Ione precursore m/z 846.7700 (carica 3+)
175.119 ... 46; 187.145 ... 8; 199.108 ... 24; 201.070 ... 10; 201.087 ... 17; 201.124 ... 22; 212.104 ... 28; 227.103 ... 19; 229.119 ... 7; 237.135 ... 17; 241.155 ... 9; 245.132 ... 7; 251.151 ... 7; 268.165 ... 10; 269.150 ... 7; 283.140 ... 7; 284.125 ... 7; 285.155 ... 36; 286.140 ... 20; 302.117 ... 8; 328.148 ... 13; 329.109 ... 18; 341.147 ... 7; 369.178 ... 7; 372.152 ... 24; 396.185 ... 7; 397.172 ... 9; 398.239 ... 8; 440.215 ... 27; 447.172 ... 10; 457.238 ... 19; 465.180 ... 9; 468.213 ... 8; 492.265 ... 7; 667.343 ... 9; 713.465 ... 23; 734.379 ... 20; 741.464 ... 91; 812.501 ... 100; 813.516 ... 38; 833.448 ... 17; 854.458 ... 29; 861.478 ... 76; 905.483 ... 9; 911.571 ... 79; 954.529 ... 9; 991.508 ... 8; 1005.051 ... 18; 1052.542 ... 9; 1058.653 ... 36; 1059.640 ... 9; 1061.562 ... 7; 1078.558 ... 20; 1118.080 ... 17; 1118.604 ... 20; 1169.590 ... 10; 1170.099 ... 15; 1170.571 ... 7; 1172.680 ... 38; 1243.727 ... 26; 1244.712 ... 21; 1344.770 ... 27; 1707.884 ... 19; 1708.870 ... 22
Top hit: AGNGLLM(ox)TPC(cam)YTANFVAPEVLKR
How sure: 90%
Could also be: none found
Modifications: oxidation on M7 and carbamidomethylation on C10
Formula: C112H180N30O33S2
Theoretical neutral mass: 2537.2771 Da
Precursor error: +4.4 ppm
Source protein: Ribosomal protein S6 kinase alpha-2 (RPS6KA2, Q15349)
Location: 563-585
Neutral mass: 2537.288 Da
Order not shown by the fragments: A1-Y11, P18-K22
Fragment assignments:
175.119 ... 46 y1+; 187.145 ... 8 ?; 199.108 ... 24 ?; 201.070 ... 10 ?; 201.087 ... 17 ?; 201.124 ... 22 ?; 212.104 ... 28 ?; 227.103 ... 19 ?; 229.119 ... 7 ?; 237.135 ... 17 ?; 241.155 ... 9 ?; 245.132 ... 7 ?; 251.151 ... 7 ?; 268.165 ... 10 int. VAP; 269.150 ... 7 ?; 283.140 ... 7 ?; 284.125 ... 7 ?; 285.155 ... 36 int. NGL; 286.140 ... 20 ?; 302.117 ... 8 ?; 328.148 ... 13 ?; 329.109 ... 18 ?; 341.147 ... 7 ?; 369.178 ... 7 ?; 372.152 ... 24 ?; 396.185 ... 7 b5-NH3+; 397.172 ... 9 ?; 398.239 ... 8 y7-NH3++; 440.215 ... 27 ?; 447.172 ... 10 ?; 457.238 ... 19 ?; 465.180 ... 9 ?; 468.213 ... 8 ?; 492.265 ... 7 ?; 667.343 ... 9 ?; 713.465 ... 23 ?; 734.379 ... 20 ?; 741.464 ... 91 y6+; 812.501 ... 100 y7+; 813.516 ... 38 ?; 833.448 ... 17 ?; 854.458 ... 29 ?; 861.478 ... 76 ?; 905.483 ... 9 ?; 911.571 ... 79 y8+; 954.529 ... 9 ?; 991.508 ... 8 ?; 1005.051 ... 18 ?; 1052.542 ... 9 ?; 1058.653 ... 36 y9+; 1059.640 ... 9 ?; 1061.562 ... 7 ?; 1078.558 ... 20 ?; 1118.080 ... 17 ?; 1118.604 ... 20 ?; 1169.590 ... 10 ?; 1170.099 ... 15 ?; 1170.571 ... 7 ?; 1172.680 ... 38 y10+; 1243.727 ... 26 y11+; 1244.712 ... 21 ?; 1344.770 ... 27 y12+; 1707.884 ... 19 ?; 1708.870 ... 22 ?

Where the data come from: In terms of species, the sample is from Homo sapiens. Experimental condition: material: colon mucosa biopsy (sigmoid); clinical group: ulcerative colitis (non-inflamed tissue); method: nanoLC C18, Q Exactive Plus, positive DDA, label-free. Proteins were proteolysed with trypsin. Fragmentation: HCD.